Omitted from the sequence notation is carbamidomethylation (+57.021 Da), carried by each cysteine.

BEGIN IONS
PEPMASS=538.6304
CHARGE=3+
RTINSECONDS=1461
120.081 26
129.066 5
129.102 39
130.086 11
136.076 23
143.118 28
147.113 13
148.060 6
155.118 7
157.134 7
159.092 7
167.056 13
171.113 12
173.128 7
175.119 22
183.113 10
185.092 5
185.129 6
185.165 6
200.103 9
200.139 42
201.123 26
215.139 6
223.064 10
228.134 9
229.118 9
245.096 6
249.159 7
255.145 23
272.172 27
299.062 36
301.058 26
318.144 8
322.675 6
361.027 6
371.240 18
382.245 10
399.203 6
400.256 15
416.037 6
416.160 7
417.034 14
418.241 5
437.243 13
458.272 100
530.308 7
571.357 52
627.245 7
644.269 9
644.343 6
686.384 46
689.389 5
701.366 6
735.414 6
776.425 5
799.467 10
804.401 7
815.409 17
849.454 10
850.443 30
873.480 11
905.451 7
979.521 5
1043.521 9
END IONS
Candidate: KLGTPM[Oxidation]GNLDISVPR (very strong)
PTMs: oxidation on M6
Formula: C69H120N20O22S
Calculated monoisotopic mass: 1612.8607 Da
Share of listed intensity explained: 42%
Cleavages seen: 11 of 14
Order not shown by the fragments: K1-T4
Identified fragments: 458.27 -> y4, 571.36 -> y5, 686.38 -> y6, 272.17 -> y2, 255.15 -> y2-NH3, 175.12 -> y1, 371.24 -> y3, 815.41 -> b8, 400.26 -> b4, 799.47 -> y7, 382.25 -> b4-H2O, 1043.52 -> b10, 644.27 -> PM[Oxidation]GNLD internal, 416.16 -> PM[Oxidation]GN internal, 249.16 -> b5++, 644.34 -> b6, 322.68 -> b6++, 399.20 -> b8-H2O++, 701.37 -> b7, 979.52 -> b10-CH4SO

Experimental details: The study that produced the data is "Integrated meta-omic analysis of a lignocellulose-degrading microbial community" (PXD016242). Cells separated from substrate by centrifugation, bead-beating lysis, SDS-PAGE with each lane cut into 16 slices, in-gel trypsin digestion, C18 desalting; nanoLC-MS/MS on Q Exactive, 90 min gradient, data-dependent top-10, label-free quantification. Experimental condition: organism: SEM1b microbial consortium (Ruminiclostridium thermocellum, Coprothermobacter proteolyticus, Methanothermobacter thermautotrophicus and others); material: cells from culture; medium: spruce cellulose medium; time: 38 h. enzyme=trypsin. Mass spectrometer Q Exactive, fragmentation HCD.